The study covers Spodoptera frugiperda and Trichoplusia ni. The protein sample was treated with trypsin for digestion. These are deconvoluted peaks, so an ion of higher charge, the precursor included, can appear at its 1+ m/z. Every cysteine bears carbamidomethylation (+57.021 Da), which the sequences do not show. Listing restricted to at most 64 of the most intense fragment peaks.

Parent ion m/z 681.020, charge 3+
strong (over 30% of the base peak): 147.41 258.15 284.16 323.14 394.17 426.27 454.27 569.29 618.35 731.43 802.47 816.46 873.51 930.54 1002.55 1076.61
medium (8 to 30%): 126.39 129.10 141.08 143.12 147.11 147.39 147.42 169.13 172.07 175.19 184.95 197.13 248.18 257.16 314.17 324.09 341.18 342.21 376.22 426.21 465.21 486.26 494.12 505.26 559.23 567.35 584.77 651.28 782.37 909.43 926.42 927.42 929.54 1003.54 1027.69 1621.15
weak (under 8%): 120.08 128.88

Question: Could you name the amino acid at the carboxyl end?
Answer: Lysine, written K.

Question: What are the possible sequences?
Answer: EPNAAADISGLEAAILETQK
Probability correct: 0.99

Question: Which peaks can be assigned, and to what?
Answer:
618.35 → y5
731.43 → y6
873.51 → y8
394.17 → b4-H2O
1002.55 → y9
258.15 → y2-NH3
323.14 → b3-H2O
802.47 → y7
376.22 → y3
505.26 → y4
257.16 → y2-H2O
465.21 → b5-H2O
927.42 → b10 isotope
782.37 → b8
926.42 → b10
651.28 → b7-H2O
314.17 → internal LEA
147.11 → y1
129.10 → y1-H2O

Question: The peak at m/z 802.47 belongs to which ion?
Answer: Ion y7 is the peak at m/z 802.47: the last 7 residues (AILETQK), charge 1+.

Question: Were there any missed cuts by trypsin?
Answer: It has none.

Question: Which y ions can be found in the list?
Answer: y1, y3, y4, y5, y6, y7, y8 and y9.

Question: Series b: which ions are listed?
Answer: b8 and b10.